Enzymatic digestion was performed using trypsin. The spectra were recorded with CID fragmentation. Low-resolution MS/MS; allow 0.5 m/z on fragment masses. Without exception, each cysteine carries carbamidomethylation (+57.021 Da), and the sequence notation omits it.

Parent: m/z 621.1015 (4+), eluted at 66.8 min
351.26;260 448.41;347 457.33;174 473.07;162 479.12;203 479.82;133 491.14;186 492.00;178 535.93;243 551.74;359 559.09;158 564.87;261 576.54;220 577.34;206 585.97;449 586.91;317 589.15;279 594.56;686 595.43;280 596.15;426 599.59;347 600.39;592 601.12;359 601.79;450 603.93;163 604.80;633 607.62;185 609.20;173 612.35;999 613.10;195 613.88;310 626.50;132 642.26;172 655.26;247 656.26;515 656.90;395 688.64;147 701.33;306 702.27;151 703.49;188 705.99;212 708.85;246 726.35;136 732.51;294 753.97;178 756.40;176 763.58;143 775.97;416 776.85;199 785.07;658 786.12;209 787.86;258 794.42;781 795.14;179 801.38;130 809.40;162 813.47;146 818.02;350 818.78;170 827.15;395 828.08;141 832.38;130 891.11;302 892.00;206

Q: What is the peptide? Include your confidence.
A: KNPMVETLGTVLQLKQPLNTTR - near certain

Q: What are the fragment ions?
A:
- y4, 491.14
- y6, 701.33
- y11++, 656.26
- y12++, 705.99
- y13++, 756.40
- y14++, 785.07
- b8++, 457.33
- b11++, 585.97
- b12++, 642.26
- b15++, 827.15
- b16++, 891.11
- b16+++, 594.56
- y6 M+1, 702.27

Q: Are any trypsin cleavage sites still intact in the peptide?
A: 2 (after K1 and K15).